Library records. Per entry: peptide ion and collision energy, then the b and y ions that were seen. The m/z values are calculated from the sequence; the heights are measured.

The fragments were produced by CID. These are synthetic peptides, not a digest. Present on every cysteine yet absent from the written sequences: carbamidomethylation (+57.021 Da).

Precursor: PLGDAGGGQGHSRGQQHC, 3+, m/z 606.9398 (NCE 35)
179.0485(1%)(y1) 211.1441(6%)(b2) 268.1656(2%)(b3) 286.6159(1%)(y4^2)
316.1074(2%)(y2) 383.1925(10%)(b4) 436.6932(1%)(y7^2) 444.1660(1%)(y3)
454.2296(3%)(b5) 505.2227(1%)(y8^2) 511.2511(1%)(b6) 517.7361(1%)(b12^2)
533.7334(1%)(y9^2) 568.2725(1%)(b7) 572.2245(1%)(y4) 595.7867(2%)(b13^2)
597.7627(4%)(y10^2) 624.2974(1%)(b14^2) 626.2734(3%)(y11^2) 629.2460(2%)(y5)
654.7842(4%)(y12^2) 683.2949(21%)(y13^2) 688.3267(1%)(b15^2) 718.8135(30%)(y14^2)
752.3560(5%)(b16^2) 753.3526(1%)(b9) 776.3269(7%)(y15^2) 785.3471(1%)(y6)
804.8376(100%)(y16^2) 810.3741(1%)(b10) 820.8854(6%)(b17^2) 861.3797(22%)(y17^2)
872.3792(1%)(y7) 947.4330(1%)(b11) 1009.4380(1%)(y8) 1034.4650(1%)(b12)
1066.4596(1%)(y9)

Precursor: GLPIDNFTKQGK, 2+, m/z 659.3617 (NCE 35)
204.1343(1%)(y2) 268.1656(1%)(b3) 332.1928(1%)(y3) 381.2496(1%)(b4)
411.7271(1%)(y7^2) 460.2878(1%)(y4) 469.2405(1%)(y8^2) 493.7689(1%)(b9^2)
496.2766(1%)(b5) 525.7825(1%)(y9^2) 561.3355(2%)(y5) 574.3090(100%)(y10^2)
586.3090(1%)(b11^2) 610.3195(1%)(b6) 630.8510(1%)(y11^2) 708.4039(2%)(y6)
757.3879(1%)(b7) 822.4468(7%)(y7) 858.4356(1%)(b8) 937.4738(6%)(y8)
986.5306(1%)(b9) 1050.5579(2%)(y9) 1114.5891(2%)(b10) 1147.6106(4%)(y10)
1171.6106(1%)(b11)

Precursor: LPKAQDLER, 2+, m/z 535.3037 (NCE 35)
175.1190(4%)(y1) 205.6417(1%)(b4^2) 211.1441(4%)(b2) 304.1616(2%)(y2)
327.1845(1%)(b6^2) 339.2391(7%)(b3) 366.1878(1%)(y6^2) 410.2762(5%)(b4)
417.2456(17%)(y3) 430.2352(100%)(y7^2) 478.7616(96%)(y8^2) 532.2725(1%)(y4)
538.3348(1%)(b5) 653.3617(11%)(b6) 660.3311(13%)(y5) 731.3682(36%)(y6)
766.4457(1%)(b7) 859.4632(19%)(y7) 895.4883(4%)(b8) 956.5160(2%)(y8)

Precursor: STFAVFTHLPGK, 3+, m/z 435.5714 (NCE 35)
147.1128(1%)(y1) 151.0972(1%)(y3^2) 189.0870(15%)(b2) 204.1343(1%)(y2)
276.1686(2%)(y5^2) 301.1870(4%)(y3) 326.6925(2%)(y6^2) 336.1554(2%)(b3)
400.2267(8%)(y7^2) 407.1925(4%)(b4) 414.2711(4%)(y4) 446.2216(1%)(b8^2)
449.7609(7%)(y8^2) 485.2794(21%)(y9^2) 502.7636(1%)(b9^2) 506.2609(1%)(b5)
551.2900(1%)(b10^2) 551.3300(1%)(y5) 558.8137(100%)(y10^2) 579.8007(2%)(b11^2)
609.3375(3%)(y11^2) 652.3777(1%)(y6) 653.3293(1%)(b6) 754.3770(1%)(b7)
799.4461(1%)(y7) 891.4359(1%)(b8) 898.5145(1%)(y8) 969.5516(1%)(y9)
1004.5200(1%)(b9)

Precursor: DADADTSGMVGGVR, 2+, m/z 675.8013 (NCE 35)
274.1874(4%)(y2) 302.0983(26%)(b3) 331.2088(20%)(y3) 338.1840(1%)(y7^2)
373.1354(18%)(b4) 388.2303(100%)(y4) 432.2238(1%)(y9^2) 487.2987(54%)(y5)
488.1623(35%)(b5) 525.2559(4%)(y11^2) 582.7693(25%)(y12^2) 589.2100(36%)(b6)
618.2879(19%)(y13^2) 618.3392(19%)(y6) 733.2635(11%)(b8) 762.3927(70%)(y8)
863.4404(63%)(y9) 864.3040(55%)(b9) 963.3724(69%)(b10) 978.4673(64%)(y10)
1020.3939(17%)(b11) 1049.5044(20%)(y11) 1077.4153(5%)(b12) 1164.5314(6%)(y12)
1176.4838(24%)(b13)

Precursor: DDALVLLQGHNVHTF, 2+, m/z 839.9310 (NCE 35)
267.1339(2%)(y2) 302.0983(23%)(b3) 404.1928(16%)(y3) 406.1959(1%)(y7^2)
415.1823(27%)(b4) 470.2252(4%)(y8^2) 503.2613(4%)(y4) 514.2507(27%)(b5)
583.3093(11%)(y10^2) 617.3042(16%)(y5) 627.3348(30%)(b6) 632.8435(9%)(y11^2)
638.3383(7%)(b12^2) 689.3855(11%)(y12^2) 706.8677(94%)(b13^2) 724.9041(38%)(y13^2)
740.4189(28%)(b7) 754.3631(25%)(y6) 757.3915(100%)(b14^2) 782.4175(69%)(y14^2)
811.3846(93%)(y7) 868.4775(6%)(b8) 925.4989(10%)(b9) 939.4431(22%)(y8)
1052.5272(52%)(y9) 1062.5579(21%)(b10) 1165.6113(58%)(y10) 1176.6007(17%)(b11)
1264.6797(17%)(y11) 1275.6692(60%)(b12) 1377.7638(2%)(y12) 1412.7281(6%)(b13)
1448.8009(1%)(y13) 1513.7758(1%)(b14) 1563.8278(1%)(y14)

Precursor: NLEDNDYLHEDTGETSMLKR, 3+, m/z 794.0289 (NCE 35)
228.1343(5%)(b2) 274.1729(1%)(y4^2) 303.2139(3%)(y2) 317.6889(5%)(y5^2)
357.1768(19%)(b3) 368.2127(10%)(y6^2) 416.2980(7%)(y3) 461.2448(5%)(y8^2)
472.2038(6%)(b4) 511.7686(49%)(y9^2) 547.3384(8%)(y4) 586.2467(8%)(b5)
622.2650(4%)(b10^2) 633.8033(13%)(y11^2) 634.3705(26%)(y5) 679.7784(7%)(b11^2)
701.2737(19%)(b6) 702.3328(63%)(y12^2) 730.3022(20%)(b12^2) 735.4182(24%)(y6)
758.8130(42%)(b13^2) 758.8748(42%)(y13^2) 823.3343(6%)(b14^2) 864.3370(10%)(b7)
864.4608(10%)(y7) 873.8581(7%)(b15^2) 897.9200(30%)(y15^2) 917.3741(5%)(b16^2)
921.4822(13%)(y8) 954.9415(100%)(y16^2) 977.4211(6%)(b8) 982.8943(7%)(b17^2)
1022.5299(18%)(y9) 1103.4839(7%)(b19^2) 1114.4800(10%)(b9) 1137.5569(6%)(y10)
1243.5226(2%)(b10) 1266.5995(5%)(y11) 1358.5496(11%)(b11) 1403.6583(5%)(y12)
1459.5972(3%)(b12) 1516.6187(1%)(b13) 1516.7424(1%)(y13) 1645.6613(1%)(b14)
1746.7090(1%)(b15) 1964.7815(1%)(b17)

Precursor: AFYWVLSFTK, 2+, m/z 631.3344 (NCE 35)
219.1128(12%)(b2) 248.1605(4%)(y2) 382.1761(18%)(b3) 395.2289(26%)(y3)
482.2609(100%)(y4) 522.2817(54%)(y8^2) 568.2554(21%)(b4) 595.3450(53%)(y5)
667.3239(32%)(b5) 694.4134(42%)(y6) 780.4079(86%)(b6) 867.4399(23%)(b7)
880.4927(64%)(y7) 1014.5084(3%)(b8) 1043.5560(78%)(y8) 1115.5560(14%)(b9)

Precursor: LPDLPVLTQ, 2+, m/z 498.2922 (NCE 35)
147.0764(19%)(y1) 211.1441(1%)(b2) 248.1241(72%)(y2) 326.1711(1%)(b3)
361.2082(36%)(y3) 439.2551(42%)(b4) 460.2766(4%)(y4) 536.3079(3%)(b5)
557.3293(49%)(y5) 635.3763(39%)(b6) 670.4134(1%)(y6) 748.4603(100%)(b7)
849.5081(82%)(b8)

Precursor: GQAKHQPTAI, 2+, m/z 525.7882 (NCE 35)
186.0873(8%)(b2) 203.1390(3%)(y2) 257.1244(6%)(b3) 304.1867(1%)(y3)
325.6721(14%)(b6^2) 333.6821(1%)(y6^2) 374.1985(1%)(b7^2) 385.2194(6%)(b4)
401.2395(85%)(y4) 424.7223(22%)(b8^2) 433.2481(18%)(y8^2) 460.2408(81%)(b9^2)
497.2774(3%)(y9^2) 650.3369(100%)(b6) 666.3569(12%)(y6) 747.3896(3%)(b7)
794.4519(5%)(y7) 848.4373(3%)(b8) 865.4890(10%)(y8) 919.4744(3%)(b9)

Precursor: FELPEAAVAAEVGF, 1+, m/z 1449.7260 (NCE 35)
593.2930(1%)(y6) 616.2977(1%)(b5) 687.3348(1%)(b6) 692.3614(4%)(y7)
758.3719(3%)(b7) 763.3985(1%)(y8) 834.4356(1%)(y9) 857.4404(11%)(b8)
928.4775(12%)(b9) 999.5146(20%)(b10) 1060.5310(8%)(y11) 1128.5571(53%)(b11)
1173.6150(5%)(y12) 1227.6256(100%)(b12) 1284.6471(48%)(b13) 1302.6576(2%)(y13)